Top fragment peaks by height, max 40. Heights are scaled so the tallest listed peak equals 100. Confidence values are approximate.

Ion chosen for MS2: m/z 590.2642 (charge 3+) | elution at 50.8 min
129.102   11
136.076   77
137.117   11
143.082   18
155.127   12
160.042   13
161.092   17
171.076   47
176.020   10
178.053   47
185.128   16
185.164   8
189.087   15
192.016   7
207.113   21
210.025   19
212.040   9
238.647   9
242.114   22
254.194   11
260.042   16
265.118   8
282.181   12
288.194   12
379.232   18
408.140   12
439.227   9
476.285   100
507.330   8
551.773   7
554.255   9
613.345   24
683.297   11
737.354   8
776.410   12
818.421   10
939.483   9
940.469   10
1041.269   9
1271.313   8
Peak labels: 185.128: y1 | 282.181: y2 | 379.232: y3 | 476.285: y4 | 238.647: y4²⁺ | 613.345: y5 | 776.410: y6 | 939.483: y7 | 551.773: y8²⁺ | 189.087: b2 | 171.076: b2-H2O | 242.114: b3-H2O | 161.092: a2 | 408.140: internal YED | 136.076: Y immonium
Potential peptides:
* STAYEDYYYHPPPR[Label:13C(6)15N(4)] - 0.99
Elemental formula: C76[13C]6H107N15[15N]4O25; Precursor mass error: -3.4 ppm; Matched intensity: 56%; Bond coverage: 9 of 13; Measured neutral mass: 1767.771 Da

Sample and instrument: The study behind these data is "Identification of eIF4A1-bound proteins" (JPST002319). The sample originates from Homo sapiens. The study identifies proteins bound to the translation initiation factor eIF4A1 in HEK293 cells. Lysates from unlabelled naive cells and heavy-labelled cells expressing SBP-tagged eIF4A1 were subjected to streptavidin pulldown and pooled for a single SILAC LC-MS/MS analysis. Experimental condition: strain: HEK293; material: cells; extract: streptavidin pulldown; silac mix: light naive cells vs heavy SBP-tagged eIF4A1-expressing cells. Proteins were digested with trypsin. Data were collected on Q Exactive.